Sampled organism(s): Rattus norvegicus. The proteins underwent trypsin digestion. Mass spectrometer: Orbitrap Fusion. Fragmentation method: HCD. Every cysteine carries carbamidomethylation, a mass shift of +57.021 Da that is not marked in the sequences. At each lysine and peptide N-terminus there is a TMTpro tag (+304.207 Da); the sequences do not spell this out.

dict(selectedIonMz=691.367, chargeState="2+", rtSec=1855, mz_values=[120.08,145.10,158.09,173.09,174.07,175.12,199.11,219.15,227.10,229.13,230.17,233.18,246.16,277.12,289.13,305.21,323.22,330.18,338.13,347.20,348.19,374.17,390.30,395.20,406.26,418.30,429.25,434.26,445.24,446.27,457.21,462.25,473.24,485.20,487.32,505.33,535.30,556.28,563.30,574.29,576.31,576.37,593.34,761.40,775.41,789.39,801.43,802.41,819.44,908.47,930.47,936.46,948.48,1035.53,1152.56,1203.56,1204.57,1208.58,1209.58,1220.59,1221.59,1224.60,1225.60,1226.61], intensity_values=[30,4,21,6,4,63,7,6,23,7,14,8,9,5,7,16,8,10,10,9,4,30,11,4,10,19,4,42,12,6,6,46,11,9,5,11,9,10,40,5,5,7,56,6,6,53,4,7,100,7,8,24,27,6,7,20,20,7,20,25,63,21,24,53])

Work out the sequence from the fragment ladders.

Precursor m/z = 691.367, charge = 2+, neutral mass = 1380.719 Da.

y series | from C-terminus | start H2O + H+ (19.018):
y1 175.12: +156.10 = R
y2 246.16: +71.04 = A
y3 347.20: +101.04 = T
y4 446.27: +99.07 = V
y5 593.34: +147.07 = F
y7 819.44: +226.10 = possibly E + P
y8 948.48: +129.04 = E
Difference between MH+ and the last y ion: 433.25 = E with the terminal +304.21

Here is the b series, read from the N-terminus and starting from a proton (1.007):
b1 434.26: +433.25 = E with the terminal +304.21
b2 563.30: +129.04 = E
b4 789.39: +226.09 = possibly E + P
b5 936.46: +147.07 = F
b6 1035.53: +99.07 = V
The last b ion falls 328.19 short of MH+ minus water, which corresponds to a gap, left open

Result: EE<gap 226.09>FVTAR, incomplete where a mass is shown.

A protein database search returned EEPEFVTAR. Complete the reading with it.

The gap of 226.09 is PE, calculated 226.095.
Total: 1380.721 Da calculated, 1380.719 Da from the precursor.

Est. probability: 0.99
Annotated peaks: 120.08 = Imm-F | 145.10 = TA-CO internal | 158.09 = y1-NH3 | 173.09 = TA internal | 175.12 = y1 | 199.11 = EP-CO internal | 227.10 = EP internal | 229.13 = y2-NH3 | 246.16 = y2 | 277.12 = EF internal | 305.21 = intact tag | 330.18 = y3-NH3 | 347.20 = y3 | 348.19 = FVT internal | 374.17 = PEF internal | 406.26 = a1 | 429.25 = y4-NH3 | 434.26 = b1 | 446.27 = y4 | 473.24 = PEFV internal | 535.30 = a2 | 563.30 = b2 | 574.29 = PEFVT internal | 576.31 = y5-NH3 | 593.34 = y5 | 761.40 = a4 | 789.39 = b4 | 801.43 = y7-H2O | 802.41 = y7-NH3 | 819.44 = y7 | 908.47 = a5 | 930.47 = y8-H2O | 936.46 = b5 | 948.48 = y8 | 1035.53 = b6